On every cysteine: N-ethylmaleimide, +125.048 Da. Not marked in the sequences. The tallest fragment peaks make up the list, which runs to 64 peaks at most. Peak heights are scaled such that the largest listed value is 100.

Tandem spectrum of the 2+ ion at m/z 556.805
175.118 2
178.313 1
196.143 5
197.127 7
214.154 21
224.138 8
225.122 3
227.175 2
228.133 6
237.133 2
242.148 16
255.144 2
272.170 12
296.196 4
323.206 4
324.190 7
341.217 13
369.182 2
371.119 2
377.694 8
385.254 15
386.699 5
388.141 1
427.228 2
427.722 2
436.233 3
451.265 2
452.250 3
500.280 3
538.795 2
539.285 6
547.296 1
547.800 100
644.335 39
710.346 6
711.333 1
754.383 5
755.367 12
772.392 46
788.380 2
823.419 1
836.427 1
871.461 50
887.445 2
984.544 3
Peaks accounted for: y1+ (175.118); y2+ (272.170); y3+ (385.254); y4+ (500.280); y6+ (644.335); y7+ (772.392); y7++ (386.699); y8+ (871.461); y8++ (436.233); y9+ (984.544); b2+ (242.148); b3+ (341.217); y2-NH3+ (255.144); y7-H2O+ (754.383); y7-NH3+ (755.367); y7-H2O++ (377.694); y8-H2O++ (427.228); y8-NH3++ (427.722); b2-H2O+ (224.138); b2-NH3+ (225.122); b3-H2O+ (323.206); b3-NH3+ (324.190); b4-H2O+ (451.265); b4-NH3+ (452.250); b5-NH3+ (539.285); b7-H2O+ (710.346); b7-NH3+ (711.333); b8-H2O+ (823.419); a2+ (214.154); prec-H2O++ (547.800); int VQ (228.133)
Candidate sequences:
  QLVQSGDLPR, probability 99%
Modifications: none; Chemical formula: C47H81N15O16; Explained intensity: 92%; Bond coverage: 8 of 9; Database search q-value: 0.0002; Precursor neutral mass: 1111.595 Da; Order not shown by the fragments: S5-G6

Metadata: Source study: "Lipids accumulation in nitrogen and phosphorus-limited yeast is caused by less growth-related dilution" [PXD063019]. The study's record names Yarrowia lipolytica and Rhodotorula toruloides. Experimental condition: strain: IFO0880; material: cells; method: label-free data-dependent acquisition, Orbitrap Fusion Lumos. Proteolysis: trypsin. Which fragmentation method? HCD.